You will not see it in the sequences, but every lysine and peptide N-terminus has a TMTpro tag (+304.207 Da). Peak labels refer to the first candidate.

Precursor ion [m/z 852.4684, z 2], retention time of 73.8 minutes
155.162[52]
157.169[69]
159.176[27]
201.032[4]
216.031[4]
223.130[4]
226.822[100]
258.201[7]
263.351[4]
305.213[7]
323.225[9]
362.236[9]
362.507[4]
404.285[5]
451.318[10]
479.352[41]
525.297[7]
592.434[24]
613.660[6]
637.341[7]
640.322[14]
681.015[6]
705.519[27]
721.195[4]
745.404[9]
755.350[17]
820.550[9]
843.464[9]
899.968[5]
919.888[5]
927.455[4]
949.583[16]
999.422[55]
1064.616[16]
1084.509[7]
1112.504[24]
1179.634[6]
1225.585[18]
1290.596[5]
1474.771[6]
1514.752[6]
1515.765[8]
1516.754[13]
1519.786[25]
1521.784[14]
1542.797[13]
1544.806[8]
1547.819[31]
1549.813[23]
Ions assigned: y1 +K at 451.318; y7 at 949.583; y8 +D at 1064.616; b1 +G at 362.236; b3 +MM(ox) at 640.322; b4 +D at 755.350; p-H2O++ at 843.464; cleaved tag at 305.213
Possible identities:
1) GMM(ox)DAIASGVK (0.55)
2) GM(ox)MDAIASGVK (0.35)
Source protein: Hydroxymethylglutaryl-CoA lyase (mvaB, Q6MHG9); Observed mass: 1702.922 Da

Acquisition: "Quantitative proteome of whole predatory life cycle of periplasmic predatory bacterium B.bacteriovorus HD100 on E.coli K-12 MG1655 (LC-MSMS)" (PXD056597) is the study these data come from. Derived from Bdellovibrio bacteriovorus HD100. Recorded for this sample: strain: HD100 and K-12 MG1655; material: cell pellet; genotype: wild type; medium: Ca/HEPES buffer. Proteins were digested with trypsin. Measurements were performed with Orbitrap Fusion Lumos as the instrument.